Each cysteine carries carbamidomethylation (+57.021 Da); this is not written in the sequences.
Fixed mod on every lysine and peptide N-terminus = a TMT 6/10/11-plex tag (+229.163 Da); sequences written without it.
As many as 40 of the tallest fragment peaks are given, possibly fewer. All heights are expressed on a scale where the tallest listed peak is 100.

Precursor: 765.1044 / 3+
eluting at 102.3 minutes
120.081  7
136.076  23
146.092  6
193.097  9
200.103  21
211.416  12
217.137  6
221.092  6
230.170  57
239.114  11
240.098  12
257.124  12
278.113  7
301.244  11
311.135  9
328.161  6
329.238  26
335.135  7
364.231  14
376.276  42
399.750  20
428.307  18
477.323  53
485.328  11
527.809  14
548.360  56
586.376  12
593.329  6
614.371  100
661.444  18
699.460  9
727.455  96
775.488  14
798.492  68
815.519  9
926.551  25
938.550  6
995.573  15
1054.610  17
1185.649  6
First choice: VVGELAQQMIGYNLATK
How sure: 99%
Not ruled out: -
PTMs: only the fixed ones | Mass error: -0.2 ppm | Share of listed intensity explained: 85% | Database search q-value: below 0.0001 | Protein: Succinate--CoA ligase [GDP-forming] subunit beta, mitochondrial (Suclg2, Q9Z2I8)
Fragment matches:
* 376.276 = y1
* 477.323 = y2
* 548.360 = y3
* 661.444 = y4
* 775.488 = y5
* 938.550 = y6
* 995.573 = y7
* 329.238 = b1
* 428.307 = b2
* 485.328 = b3
* 614.371 = b4
* 727.455 = b5
* 798.492 = b6
* 926.551 = b7
* 1054.610 = b8
* 1185.649 = b9
* 301.244 = a1
* 586.376 = a4
* 699.460 = a5
* 193.097 = int. GY-CO
* 200.103 = int. AQ
* 221.092 = int. GY
* 257.124 = int. QQ
* 278.113 = int. YN
* 328.161 = int. AQQ
* 335.135 = int. GYN
* 136.076 = Imm-Y
* 230.170 = tag ion

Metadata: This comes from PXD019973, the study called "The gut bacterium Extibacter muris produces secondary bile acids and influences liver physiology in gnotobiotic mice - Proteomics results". The sample originates from Mus musculus. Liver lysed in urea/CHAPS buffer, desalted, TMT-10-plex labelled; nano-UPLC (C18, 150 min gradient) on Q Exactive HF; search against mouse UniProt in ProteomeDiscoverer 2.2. Sample conditions: material: liver. Proteins were proteolysed with trypsin. Spectra were acquired on Q Exactive HF.